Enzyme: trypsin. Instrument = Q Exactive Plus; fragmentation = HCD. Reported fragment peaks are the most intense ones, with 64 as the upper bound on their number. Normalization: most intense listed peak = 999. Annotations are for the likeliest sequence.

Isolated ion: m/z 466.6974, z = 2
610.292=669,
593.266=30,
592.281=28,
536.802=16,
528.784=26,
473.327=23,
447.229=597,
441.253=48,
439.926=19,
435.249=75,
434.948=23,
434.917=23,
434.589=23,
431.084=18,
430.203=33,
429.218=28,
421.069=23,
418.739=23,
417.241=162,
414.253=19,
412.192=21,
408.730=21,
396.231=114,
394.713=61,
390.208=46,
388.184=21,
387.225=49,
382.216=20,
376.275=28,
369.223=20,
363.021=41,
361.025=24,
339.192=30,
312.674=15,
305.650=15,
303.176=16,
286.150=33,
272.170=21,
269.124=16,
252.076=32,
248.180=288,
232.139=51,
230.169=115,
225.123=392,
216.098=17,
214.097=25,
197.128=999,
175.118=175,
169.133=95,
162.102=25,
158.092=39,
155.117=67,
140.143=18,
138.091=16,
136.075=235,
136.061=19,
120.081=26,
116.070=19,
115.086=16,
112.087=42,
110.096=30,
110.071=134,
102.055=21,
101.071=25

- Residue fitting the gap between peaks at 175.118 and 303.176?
  A residue mass of 128.059, that of glutamine (Q), matches the observed gap of 128.058.

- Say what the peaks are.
  101.071 imm(Q) | 112.087 imm(R-17) | 136.075 imm(Y) | 158.092 y1-17 | 175.118 y1 | 216.098 int SQ | 225.123 b2-98 | 286.150 y2-17 | 303.176 y2 | 305.650 y5^2+ | 388.184 b3-98 | 390.208 y3 | 429.218 y4-18 | 430.203 y4-17 | 447.229 y4 | 592.281 y5-18 | 593.266 y5-17 | 610.292 y5

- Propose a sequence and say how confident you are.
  {"(+42.01)-S(+79.97)LYGSQR": "very high, 99%"}

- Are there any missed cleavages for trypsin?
  No missed cleavages.